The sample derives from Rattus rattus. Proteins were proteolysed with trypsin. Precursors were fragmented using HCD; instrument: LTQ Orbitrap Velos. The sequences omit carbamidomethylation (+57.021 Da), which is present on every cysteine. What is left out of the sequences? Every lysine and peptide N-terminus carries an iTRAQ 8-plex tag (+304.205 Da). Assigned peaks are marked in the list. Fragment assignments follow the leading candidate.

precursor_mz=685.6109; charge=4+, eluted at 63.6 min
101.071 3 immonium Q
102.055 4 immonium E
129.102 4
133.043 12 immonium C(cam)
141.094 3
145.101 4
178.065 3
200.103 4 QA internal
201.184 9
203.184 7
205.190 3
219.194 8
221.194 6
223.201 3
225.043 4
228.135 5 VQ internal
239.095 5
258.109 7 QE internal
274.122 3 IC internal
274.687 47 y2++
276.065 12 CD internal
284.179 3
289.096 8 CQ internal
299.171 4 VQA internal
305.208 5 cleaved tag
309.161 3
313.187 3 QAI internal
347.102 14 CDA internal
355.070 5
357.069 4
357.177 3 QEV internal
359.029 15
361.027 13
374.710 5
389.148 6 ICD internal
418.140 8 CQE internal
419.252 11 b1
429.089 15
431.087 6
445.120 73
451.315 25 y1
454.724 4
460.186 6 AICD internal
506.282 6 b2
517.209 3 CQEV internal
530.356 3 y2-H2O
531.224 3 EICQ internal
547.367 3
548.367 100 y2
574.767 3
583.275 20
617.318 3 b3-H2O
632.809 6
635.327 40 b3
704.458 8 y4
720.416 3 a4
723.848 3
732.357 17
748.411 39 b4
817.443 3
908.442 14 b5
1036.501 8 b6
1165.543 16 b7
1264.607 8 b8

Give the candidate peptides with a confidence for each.
NSEICQEVQAICDALGVPK
Match confidence: 99%

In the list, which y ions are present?
y1, y2 and y4.

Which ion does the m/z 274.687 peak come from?
That peak, m/z 274.687, is y2++: the last 2 residues (PK), charge 2+.

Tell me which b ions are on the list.
b1, b2, b3, b4, b5, b6, b7 and b8.

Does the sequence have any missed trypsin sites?
Zero.